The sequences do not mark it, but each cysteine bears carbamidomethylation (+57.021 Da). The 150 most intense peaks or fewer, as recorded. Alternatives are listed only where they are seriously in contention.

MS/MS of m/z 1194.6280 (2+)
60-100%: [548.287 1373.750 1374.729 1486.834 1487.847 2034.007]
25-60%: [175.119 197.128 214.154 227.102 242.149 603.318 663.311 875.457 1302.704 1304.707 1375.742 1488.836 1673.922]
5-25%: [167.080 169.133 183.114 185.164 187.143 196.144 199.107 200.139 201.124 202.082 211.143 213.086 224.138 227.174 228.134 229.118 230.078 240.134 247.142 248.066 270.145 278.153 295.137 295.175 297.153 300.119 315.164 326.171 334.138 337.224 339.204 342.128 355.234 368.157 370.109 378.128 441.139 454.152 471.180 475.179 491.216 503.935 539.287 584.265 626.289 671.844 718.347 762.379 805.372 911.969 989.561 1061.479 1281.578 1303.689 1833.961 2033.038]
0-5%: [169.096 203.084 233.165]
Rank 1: QIINSCSVIASNILLVDEIMR
Confidence: 90%
Could also be: none close
Elemental formula: C102H178N28O33S2
Calculated mass: 2387.2553 Da
Bond coverage: 10 of 20
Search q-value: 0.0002
Source protein: Putative chaperonin containing t-complex protein 1, zeta subunit, tcpz (G4V5L4)
Observed mass: 2387.241 Da
Residues whose order the peaks leave open: Q1-I2, N4-V8, S11-L14, E18-M20
Peaks accounted for: y13 (1486.83); y13+i (1487.85); y12 (1373.75); y4 (548.29); y18 (2034.01); y11 (1302.70); a2 (214.15); b2 (242.15); y7 (875.46); y1 (175.12); y5 (663.31); internal-IN (228.13); internal-NS (202.08); y6 (762.38); internal-INS (315.16); b2-H2O (224.14); b5-NH3 (539.29); b3 (355.23); internal-INS-H2O (297.15); b3-H2O (337.22); internal-IN-CO (200.14); internal-II (227.17); internal-NS+i (203.08)

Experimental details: Material from Schistosoma mansoni was analysed. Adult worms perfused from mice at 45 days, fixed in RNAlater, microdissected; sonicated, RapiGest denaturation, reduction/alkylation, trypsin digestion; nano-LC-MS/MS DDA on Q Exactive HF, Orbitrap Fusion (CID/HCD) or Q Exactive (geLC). Sample conditions: material: male head; time: adult, 45 days after mouse infection; sex: male. Enzyme used for proteolysis: trypsin.